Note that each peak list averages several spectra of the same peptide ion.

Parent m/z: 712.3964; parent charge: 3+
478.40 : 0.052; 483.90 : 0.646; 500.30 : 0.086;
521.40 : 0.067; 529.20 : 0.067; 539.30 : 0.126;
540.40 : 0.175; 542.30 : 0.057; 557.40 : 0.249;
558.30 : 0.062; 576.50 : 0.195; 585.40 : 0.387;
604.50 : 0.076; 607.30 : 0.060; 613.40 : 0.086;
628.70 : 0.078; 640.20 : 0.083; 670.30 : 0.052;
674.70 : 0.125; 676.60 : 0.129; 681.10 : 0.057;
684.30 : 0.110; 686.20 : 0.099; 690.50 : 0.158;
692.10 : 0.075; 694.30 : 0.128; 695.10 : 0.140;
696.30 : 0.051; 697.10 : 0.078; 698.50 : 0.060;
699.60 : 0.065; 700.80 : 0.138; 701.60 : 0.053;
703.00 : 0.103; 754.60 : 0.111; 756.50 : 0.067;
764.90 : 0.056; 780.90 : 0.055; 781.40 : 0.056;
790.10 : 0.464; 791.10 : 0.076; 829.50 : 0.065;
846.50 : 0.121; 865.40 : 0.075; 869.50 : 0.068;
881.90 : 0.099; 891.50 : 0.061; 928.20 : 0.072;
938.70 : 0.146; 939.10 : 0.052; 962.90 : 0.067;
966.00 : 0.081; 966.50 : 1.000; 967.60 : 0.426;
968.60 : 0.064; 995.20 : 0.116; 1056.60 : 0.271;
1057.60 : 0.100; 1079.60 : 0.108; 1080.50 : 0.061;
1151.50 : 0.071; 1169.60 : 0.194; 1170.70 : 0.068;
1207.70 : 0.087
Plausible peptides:
1. TSALALAQTAQLPYVEAFIK (0.99)
Modified residues: none | Chemical formula: C99H159N23O29 | Explained intensity: 68% | Protein: Amidophosphoribosyltransferase (ade4, P41390) | Order not shown by the fragments: T1-L4, Y14-V15, A17-I19
Labelled peaks: 478.40 = y4, 607.30 = y5, 869.50 = y7, 966.50 = y8, 483.90 = y8++, 1079.60 = y9, 540.40 = y9++, 1207.70 = y10, 604.50 = y10++, 640.20 = y11++, 690.50 = y12++, 754.60 = y13++, 790.10 = y14++, 846.50 = y15++, 881.90 = y16++, 557.40 = b6, 756.50 = b8, 1056.60 = b11, 1169.60 = b12, 585.40 = b12++, 764.90 = b15++, 995.20 = b19++, 539.30 = b6-H2O, 576.50 = b12-H2O++, 938.70 = y17++ or b18++, 558.30 = b6 isotope, 967.60 = y8 isotope, 1057.60 = b11 isotope, 1080.50 = y9 isotope, 1170.70 = b12 isotope

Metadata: The sample is from Schizosaccharomyces pombe. Fragment ions were generated by CID. MS2 resolution: low (0.5 m/z tolerance).